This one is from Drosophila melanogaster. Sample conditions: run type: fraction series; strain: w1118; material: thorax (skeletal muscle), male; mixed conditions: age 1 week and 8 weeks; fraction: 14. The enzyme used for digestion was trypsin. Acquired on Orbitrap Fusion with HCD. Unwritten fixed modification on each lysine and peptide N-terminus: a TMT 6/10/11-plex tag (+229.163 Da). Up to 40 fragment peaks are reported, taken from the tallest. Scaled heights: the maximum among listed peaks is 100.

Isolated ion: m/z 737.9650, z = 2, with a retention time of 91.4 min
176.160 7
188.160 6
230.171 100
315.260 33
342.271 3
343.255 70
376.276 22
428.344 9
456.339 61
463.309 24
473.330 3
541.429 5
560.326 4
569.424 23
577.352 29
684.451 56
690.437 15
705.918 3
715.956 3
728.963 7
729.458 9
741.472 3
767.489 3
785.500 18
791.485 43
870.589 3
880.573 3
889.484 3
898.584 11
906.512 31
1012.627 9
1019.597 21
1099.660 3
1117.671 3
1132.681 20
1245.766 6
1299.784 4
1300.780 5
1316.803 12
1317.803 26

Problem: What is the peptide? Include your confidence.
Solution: LLIDTLNSK
Match confidence: very strong

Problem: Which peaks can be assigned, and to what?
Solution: {"cleaved tag": 230.171, "a1": 315.260, "b1": 343.255, "y1": 376.276, "a2": 428.344, "b2": 456.339, "y2": 463.309, "a3": 541.429, "y3-NH3": 560.326, "b3": 569.424, "y3": 577.352, "b4": 684.451, "y4": 690.437, "p-H2O++": 728.963, "p-NH3++": 729.458, "b5-H2O": 767.489, "b5": 785.500, "y5": 791.485, "a6": 870.589, "b6-H2O": 880.573, "y6-NH3": 889.484, "b6": 898.584, "y6": 906.512, "b7": 1012.627, "y7": 1019.597, "b8": 1099.660, "y8": 1132.681}

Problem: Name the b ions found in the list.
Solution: b1, b2, b3, b4, b5, b6, b7 and b8.

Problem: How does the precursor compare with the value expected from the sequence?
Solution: m/z (calc) = 737.9659; error = -1.2 ppm.

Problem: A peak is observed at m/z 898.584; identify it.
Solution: The ion b6 accounts for m/z 898.584: the first 6 residues (LLIDTL), charge 1+.